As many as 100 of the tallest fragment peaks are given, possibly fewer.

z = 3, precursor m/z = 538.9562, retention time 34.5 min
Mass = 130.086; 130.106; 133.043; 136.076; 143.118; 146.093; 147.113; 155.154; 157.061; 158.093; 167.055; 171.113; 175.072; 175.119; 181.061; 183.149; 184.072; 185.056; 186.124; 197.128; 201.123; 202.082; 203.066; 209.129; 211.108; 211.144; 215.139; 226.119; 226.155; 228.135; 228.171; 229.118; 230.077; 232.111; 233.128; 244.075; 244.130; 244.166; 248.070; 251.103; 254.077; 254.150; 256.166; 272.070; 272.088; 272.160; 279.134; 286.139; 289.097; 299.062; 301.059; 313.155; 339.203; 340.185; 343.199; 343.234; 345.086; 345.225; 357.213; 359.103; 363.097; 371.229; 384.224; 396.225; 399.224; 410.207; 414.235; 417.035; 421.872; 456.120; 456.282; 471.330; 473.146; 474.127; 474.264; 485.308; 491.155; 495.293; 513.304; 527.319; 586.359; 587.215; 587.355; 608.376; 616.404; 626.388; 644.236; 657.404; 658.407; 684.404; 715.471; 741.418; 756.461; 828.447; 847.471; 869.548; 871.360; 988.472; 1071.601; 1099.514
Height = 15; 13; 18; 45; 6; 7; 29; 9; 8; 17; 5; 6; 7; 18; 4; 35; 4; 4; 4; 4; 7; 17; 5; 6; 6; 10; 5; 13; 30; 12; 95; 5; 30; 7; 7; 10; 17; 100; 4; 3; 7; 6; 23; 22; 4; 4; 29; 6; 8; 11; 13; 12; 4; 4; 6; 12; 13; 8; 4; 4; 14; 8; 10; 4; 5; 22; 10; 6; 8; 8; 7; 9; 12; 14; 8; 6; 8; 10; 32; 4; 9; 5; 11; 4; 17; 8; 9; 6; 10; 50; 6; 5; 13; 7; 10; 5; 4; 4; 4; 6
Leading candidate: [Carbamidomethyl]-VVQC[Carbamidomethyl]SDLGLDKVPK
Posterior probability: 0.70
Close rivals: another sequence or form, 0.30
Labelled peaks:
ion	m/z
y1-NH3	130.086
Imm-C(cam)	133.043
y1	147.113
y2-H2O	226.155
a2	228.171
y2	244.166
b2	256.166
int DLG	286.139
int DKV	343.199
y3	343.234
int C[Carbamidomethyl]SD-H2O	345.086
int LDK	357.213
int C[Carbamidomethyl]SD	363.097
b3	384.224
int DLGL	399.224
int GLDK	414.235
int LDKV	456.282
y4	471.330
int QC[Carbamidomethyl]SD	491.155
y5	586.359
y7	756.461
y8	869.548
y10	1071.601

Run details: Sample origin: Equus caballus. Digestion: trypsin. Measurements were performed with Q Exactive as the instrument.